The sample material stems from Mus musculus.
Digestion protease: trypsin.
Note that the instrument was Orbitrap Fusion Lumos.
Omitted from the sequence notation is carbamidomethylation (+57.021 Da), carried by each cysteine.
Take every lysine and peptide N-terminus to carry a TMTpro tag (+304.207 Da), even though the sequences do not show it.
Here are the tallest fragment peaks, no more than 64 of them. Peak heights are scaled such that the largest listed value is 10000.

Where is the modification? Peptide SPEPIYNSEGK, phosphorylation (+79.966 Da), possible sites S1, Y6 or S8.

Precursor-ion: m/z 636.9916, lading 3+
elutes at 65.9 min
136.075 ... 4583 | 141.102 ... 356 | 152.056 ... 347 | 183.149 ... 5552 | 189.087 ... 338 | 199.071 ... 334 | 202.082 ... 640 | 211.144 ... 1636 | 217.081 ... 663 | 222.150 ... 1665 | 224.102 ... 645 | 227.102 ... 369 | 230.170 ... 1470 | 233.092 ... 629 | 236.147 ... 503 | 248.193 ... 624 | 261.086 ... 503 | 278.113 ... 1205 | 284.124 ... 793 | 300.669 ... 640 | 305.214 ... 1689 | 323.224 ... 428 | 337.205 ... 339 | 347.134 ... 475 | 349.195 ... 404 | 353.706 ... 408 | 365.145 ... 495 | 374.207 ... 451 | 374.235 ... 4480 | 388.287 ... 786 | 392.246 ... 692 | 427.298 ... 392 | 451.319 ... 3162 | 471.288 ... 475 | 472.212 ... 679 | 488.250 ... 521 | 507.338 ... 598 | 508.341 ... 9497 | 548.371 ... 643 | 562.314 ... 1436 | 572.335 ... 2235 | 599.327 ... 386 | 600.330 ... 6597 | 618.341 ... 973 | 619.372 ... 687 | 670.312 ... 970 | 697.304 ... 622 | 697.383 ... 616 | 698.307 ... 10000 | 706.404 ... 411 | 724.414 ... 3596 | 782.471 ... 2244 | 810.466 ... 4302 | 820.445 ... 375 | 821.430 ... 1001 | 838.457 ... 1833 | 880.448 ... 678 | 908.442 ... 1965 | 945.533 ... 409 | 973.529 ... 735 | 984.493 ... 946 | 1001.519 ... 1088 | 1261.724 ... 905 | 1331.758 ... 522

The peptide is S(ph)PEPIYNSEGK, with the modification on S1. Evidence: b3 at 698.307, b5 at 908.442 and y6 at 1001.519. Fits S1. Does not fit Y6. b3 at 698.307, y4 at 724.414 and b5 at 908.442: consistent with S1, not with S8.

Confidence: 0.99
What each peak is: 698.307 -> b3; 508.341 -> y2; 600.330 -> b3-H3PO4; 183.149 -> int(PI-CO); 136.075 -> imm(Y); 810.466 -> b5-H3PO4; 724.414 -> y4; 451.319 -> y1; 908.442 -> b5; 838.457 -> y5; 305.214 -> intact tag; 211.144 -> int(PI); 278.113 -> int(YN); 1001.519 -> y6; 821.430 -> y5-NH3; 670.312 -> a3; 984.493 -> y6-NH3; 973.529 -> b6-H3PO4; 619.372 -> y3-H2O; 472.212 -> b1; 880.448 -> a5; 217.081 -> int(SE); 202.082 -> int(NS); 697.383 -> b4-H3PO4; 488.250 -> int(PIYN); 365.145 -> int(YNS); 347.134 -> int(YNS-H2O); 471.288 -> b2-H3PO4; 374.207 -> int(PIY); 706.404 -> y4-H2O; 353.706 -> y4-H2O++; 820.445 -> y5-H2O; 227.102 -> int(PE); 189.087 -> int(SE-CO); 199.071 -> int(SE-H2O)